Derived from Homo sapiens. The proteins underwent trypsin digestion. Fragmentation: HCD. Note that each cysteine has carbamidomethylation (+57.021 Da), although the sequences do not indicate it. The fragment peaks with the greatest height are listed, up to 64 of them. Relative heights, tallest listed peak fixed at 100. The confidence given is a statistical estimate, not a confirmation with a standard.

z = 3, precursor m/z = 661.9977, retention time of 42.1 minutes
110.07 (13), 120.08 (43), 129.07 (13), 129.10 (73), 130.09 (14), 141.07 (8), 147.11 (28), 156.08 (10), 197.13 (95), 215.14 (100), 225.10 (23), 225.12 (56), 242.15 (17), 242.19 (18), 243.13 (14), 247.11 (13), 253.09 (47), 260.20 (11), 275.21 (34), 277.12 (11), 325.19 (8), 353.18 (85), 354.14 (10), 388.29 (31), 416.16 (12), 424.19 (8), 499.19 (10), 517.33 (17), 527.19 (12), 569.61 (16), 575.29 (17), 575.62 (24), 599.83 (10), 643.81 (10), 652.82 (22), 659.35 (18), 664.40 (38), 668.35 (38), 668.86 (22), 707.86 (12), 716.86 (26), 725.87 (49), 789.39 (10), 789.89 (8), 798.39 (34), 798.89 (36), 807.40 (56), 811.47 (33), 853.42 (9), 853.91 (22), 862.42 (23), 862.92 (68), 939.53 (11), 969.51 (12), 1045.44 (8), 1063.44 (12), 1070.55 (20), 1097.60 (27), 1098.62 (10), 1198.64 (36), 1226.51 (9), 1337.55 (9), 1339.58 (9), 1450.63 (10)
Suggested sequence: ELQYN(+0.98)HTGTQFFEIKK
Est. probability: 99%
Modified residues: deamidation on N5 | Formula: C91H134N22O28 | Monoisotopic mass: 1982.9738 Da | Intensity explained: 73% | Residues whose order the peaks leave open: E1-L2, G8-T9
Assigned peaks: 147.11 -> y1, 275.21 -> y2, 388.29 -> y3, 517.33 -> y4, 664.40 -> y5, 811.47 -> y6, 939.53 -> y7, 1097.60 -> y9, 1198.64 -> y10, 599.83 -> y10^2+, 668.35 -> y11^2+, 725.87 -> y12^2+, 807.40 -> y13^2+, 243.13 -> b2, 129.10 -> y1-H2O, 130.09 -> y1-NH3, 659.35 -> y11-H2O^2+, 716.86 -> y12-H2O^2+, 798.39 -> y13-H2O^2+, 798.89 -> y13-NH3^2+, 862.42 -> y14-H2O^2+, 862.92 -> y14-NH3^2+, 225.12 -> b2-H2O, 353.18 -> b3-H2O, 1450.63 -> b12-NH3, 215.14 -> a2, 225.10 -> int. N(+0.98)H-CO, 242.15 -> int. LQ, 242.19 -> int. IK, 253.09 -> int. N(+0.98)H, 277.12 -> int. FE, 354.14 -> int. N(+0.98)HT, 416.16 -> int. YN(+0.98)H, 424.19 -> int. FFE, 110.07 -> Imm-H, 120.08 -> Imm-F